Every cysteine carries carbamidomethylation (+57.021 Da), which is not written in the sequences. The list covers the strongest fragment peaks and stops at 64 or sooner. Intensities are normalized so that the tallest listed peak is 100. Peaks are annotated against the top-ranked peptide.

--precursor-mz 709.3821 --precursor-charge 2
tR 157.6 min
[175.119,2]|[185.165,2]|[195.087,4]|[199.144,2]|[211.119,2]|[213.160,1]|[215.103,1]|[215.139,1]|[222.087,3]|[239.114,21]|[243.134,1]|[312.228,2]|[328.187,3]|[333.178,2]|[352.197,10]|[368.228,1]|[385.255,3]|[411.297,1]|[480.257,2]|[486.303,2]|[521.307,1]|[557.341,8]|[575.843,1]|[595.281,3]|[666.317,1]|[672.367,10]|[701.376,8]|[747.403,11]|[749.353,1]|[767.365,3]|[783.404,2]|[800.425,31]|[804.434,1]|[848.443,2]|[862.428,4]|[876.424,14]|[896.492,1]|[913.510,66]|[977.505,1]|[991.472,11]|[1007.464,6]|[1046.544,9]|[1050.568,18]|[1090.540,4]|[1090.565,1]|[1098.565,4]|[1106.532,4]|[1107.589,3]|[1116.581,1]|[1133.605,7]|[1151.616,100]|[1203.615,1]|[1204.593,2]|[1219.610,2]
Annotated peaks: 175.119 (y1 +R) | 876.424 (y8) | 1007.464 (y9 +M) | 1106.532 (y10 +V) | 1219.610 (y11 +I) | 199.144 (b2 +VV) | 312.228 (b3 +I) | 411.297 (b4 +V)
Putative peptide: VVIVMPASMSVER, 80%
Measured neutral mass: 1416.750 Da

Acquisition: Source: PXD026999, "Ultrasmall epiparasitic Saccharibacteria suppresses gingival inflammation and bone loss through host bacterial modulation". In terms of species, the sample is from Schaalia odontolytica. Enzymatic digestion was performed using trypsin. Instrument of acquisition: Orbitrap Fusion.